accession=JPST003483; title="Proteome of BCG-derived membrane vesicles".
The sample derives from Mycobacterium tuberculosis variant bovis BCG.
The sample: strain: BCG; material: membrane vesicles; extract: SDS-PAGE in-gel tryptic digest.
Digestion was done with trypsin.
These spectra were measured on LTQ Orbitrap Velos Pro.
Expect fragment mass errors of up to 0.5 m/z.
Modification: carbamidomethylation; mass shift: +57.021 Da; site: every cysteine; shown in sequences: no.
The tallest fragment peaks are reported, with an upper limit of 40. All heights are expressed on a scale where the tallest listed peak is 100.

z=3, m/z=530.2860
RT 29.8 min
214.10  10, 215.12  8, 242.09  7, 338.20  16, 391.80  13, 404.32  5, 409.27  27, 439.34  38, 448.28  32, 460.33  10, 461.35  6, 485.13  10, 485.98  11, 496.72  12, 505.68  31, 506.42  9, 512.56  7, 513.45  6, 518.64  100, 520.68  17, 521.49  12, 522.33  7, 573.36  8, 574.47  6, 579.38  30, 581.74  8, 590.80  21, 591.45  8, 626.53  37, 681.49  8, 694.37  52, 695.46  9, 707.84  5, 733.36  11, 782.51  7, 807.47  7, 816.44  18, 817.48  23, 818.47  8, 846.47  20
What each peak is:
ion	m/z
y2	338.20
y3	409.27
y5	579.38
y6	694.37
y7	807.47
y7++	404.32
y9++	518.64
b6	681.49
b7	782.51
b7++	391.80
b8++	448.28
b9++	505.68
b11++	590.80
b12++	626.53
b8-H2O++	439.34
b9-H2O++	496.72
y6 isotope	695.46
Plausible peptides:
#1 RLPDAQTLDGIAYR (confidence 99%)
Chemical formula: C69H113N21O22; Precursor error: -0.5 ppm; Cleavages seen: 7 of 13; Observed mass: 1587.836 Da